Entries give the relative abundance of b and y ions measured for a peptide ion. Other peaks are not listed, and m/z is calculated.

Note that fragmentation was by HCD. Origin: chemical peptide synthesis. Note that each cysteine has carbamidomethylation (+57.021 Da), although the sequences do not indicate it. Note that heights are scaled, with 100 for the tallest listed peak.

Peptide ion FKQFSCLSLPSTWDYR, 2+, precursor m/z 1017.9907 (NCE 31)
175.119 7 y1
276.171 22 b2
338.182 53 y2
404.229 30 b3
453.209 6 y3
551.298 11 b4
740.336 5 y5
827.368 5 y6
911.444 5 b7
924.421 100 y7
1037.505 20 y8
1111.560 13 b9
1124.537 40 y9
1237.621 18 y10
1397.652 16 y11
1484.684 19 y12
1631.752 7 y13
1759.811 5 y14

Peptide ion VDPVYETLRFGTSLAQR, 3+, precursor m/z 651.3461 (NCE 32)
175.119 7 y1
215.103 9 b2
303.178 1 y2
312.155 4 b3
374.215 2 y3
411.224 1 b4
487.299 1 y4
518.288 2 y9(2+)
574.830 3 y10(2+)
625.354 14 y11(2+)
675.378 2 y6
689.875 20 y12(2+)
732.400 2 y7
771.407 100 y13(2+)
820.941 25 y14(2+)
869.468 43 y15(2+)
879.468 2 y8
926.981 5 y16(2+)

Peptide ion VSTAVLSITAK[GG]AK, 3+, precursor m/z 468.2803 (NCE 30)
147.113 5 y1
187.108 11 b2
218.150 9 y2
266.166 1 y4(2+)
316.690 8 y5(2+)
359.193 22 b4
373.232 1 y6(2+)
458.261 13 b5
460.288 31 y3
473.290 3 y8(2+)
531.325 47 y4
571.345 5 b6
632.373 100 y5
658.377 3 b7
745.457 19 y6
832.489 34 y7
945.573 17 y8
1044.641 3 y9

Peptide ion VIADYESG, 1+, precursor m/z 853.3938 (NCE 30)
163.071 6 y2
213.160 100 b2
284.197 25 b3
292.114 17 y3
399.224 78 b4
455.177 10 y4
562.287 23 b5
570.204 3 y5
641.241 5 y6
691.330 12 b6
754.325 2 y7
778.362 3 b7

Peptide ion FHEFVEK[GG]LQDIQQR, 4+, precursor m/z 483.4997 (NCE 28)
175.119 11 y1
216.122 2 y3(2+)
272.664 3 y4(2+)
285.135 19 b2
303.178 28 y2
394.206 2 y6(2+)
414.177 17 b3
431.236 100 y3
450.749 4 y7(2+)
516.251 7 b7(2+)
544.320 13 y4
561.246 42 b4
571.817 15 y8(2+)
572.793 6 b8(2+)
636.339 8 y9(2+)
636.822 8 b9(2+)
659.347 26 y5
660.314 28 b5
694.336 32 b10(2+)
759.407 2 y11(2+)
787.406 11 y6
789.357 13 b6
900.490 9 y7
1031.495 5 b7
1144.579 3 b8

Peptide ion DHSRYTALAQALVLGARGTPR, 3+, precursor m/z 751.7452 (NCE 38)
175.119 100 y1
253.093 50 b2
272.172 18 y2
414.246 8 y8(2+)
416.191 23 b7(2+)
430.241 12 y4
463.780 8 y9(2+)
472.733 23 b8(2+)
496.226 10 b4
508.251 25 b9(2+)
555.841 5 y11(2+)
572.281 60 b10(2+)
607.799 50 b11(2+)
619.870 5 y12(2+)
655.389 17 y13(2+)
664.341 5 b12(2+)
711.931 8 y14(2+)
747.449 17 y15(2+)
797.973 15 y16(2+)
827.485 10 y8
831.374 17 b7
834.447 12 b16(2+)
879.505 38 y17(2+)
912.497 10 b17(2+)
944.458 13 b8
1015.496 22 b9
1214.591 8 b11

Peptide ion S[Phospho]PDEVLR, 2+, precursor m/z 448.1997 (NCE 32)
175.119 33 y1
265.058 4 b2
288.203 28 y2
364.701 38 y6(2+)
387.271 33 y3
516.314 100 y4
631.341 64 y5
728.394 28 y6

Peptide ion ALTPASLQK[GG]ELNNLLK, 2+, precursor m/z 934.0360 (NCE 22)
147.113 3 y1
185.128 5 b2
260.197 5 y2
286.176 5 b3
373.281 2 y3
454.266 3 b5
487.324 4 y4
541.298 3 b6
601.367 6 y5
654.382 5 b7
707.407 2 y11(2+)
714.451 5 y6
782.441 5 b8
791.452 100 y13(2+)
841.975 34 y14(2+)
843.493 6 y7
860.983 8 b15(2+)
1024.579 5 b9
1085.631 5 y8
1153.621 3 b10
1213.690 9 y9
1266.705 4 b11
1326.774 4 y10
1413.806 5 y11
1581.896 7 y13

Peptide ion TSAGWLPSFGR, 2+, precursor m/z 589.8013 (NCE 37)
175.119 9 y1
189.087 10 b2
232.140 3 y2
260.124 1 b3
282.150 3 y5(2+)
317.146 4 b4
379.209 3 y3
466.241 5 y4
563.294 100 y5
616.309 2 b6
676.378 37 y6
862.457 11 y7
919.478 24 y8
990.516 14 y9
1077.548 2 y10

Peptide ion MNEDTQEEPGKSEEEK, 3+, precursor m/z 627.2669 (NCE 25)
246.091 29 b2
276.155 6 y2
375.133 8 b3
452.225 15 y8(2+)
490.160 4 b4
516.746 4 y9(2+)
581.267 7 y10(2+)
621.273 17 y5
645.296 11 y11(2+)
695.820 27 y12(2+)
753.334 42 y13(2+)
802.823 2 b14(2+)
817.855 100 y14(2+)
848.309 2 b7
874.876 95 y15(2+)
903.442 10 y8
977.352 2 b8